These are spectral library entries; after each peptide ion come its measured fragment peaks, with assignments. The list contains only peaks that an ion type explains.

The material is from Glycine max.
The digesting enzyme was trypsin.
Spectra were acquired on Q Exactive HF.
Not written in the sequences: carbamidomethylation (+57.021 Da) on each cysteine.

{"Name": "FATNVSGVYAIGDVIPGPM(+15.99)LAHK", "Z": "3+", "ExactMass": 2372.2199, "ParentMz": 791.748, "mz": [191.118,216.099,219.113,235.106,244.130,284.172,286.139,320.161,391.199,399.168,433.732,512.254,533.273,583.291,712.379,758.383,759.373,769.401,776.392,802.458,866.455,939.461,979.540,992.479,993.477,1010.497,1186.657,1250.661], "RelativeIntensity": [14,9,16,6,6,7,11,8,6,6,19,7,9,15,6,6,7,11,10,64,100,8,8,6,7,14,8,11], "ann": ["a(2)","TN internal","b(2)","YA internal","VSG internal","y(2)","IGD internal","b(3)","GVYA internal","PGPM(+15.99) internal","y(8)^2","PGPM(+15.99)L internal","b(5)","PGPM(+15.99)LA internal","y(6)","b(8)-H2O","b(8)-NH3","y(7)","b(8)","y(8)-CH4SO","y(8)","b(9)","y(9)","b(10)-H2O","b(10)-NH3","b(10)","y(12)-CH4SO","y(12)"]}
Confidence: 0.99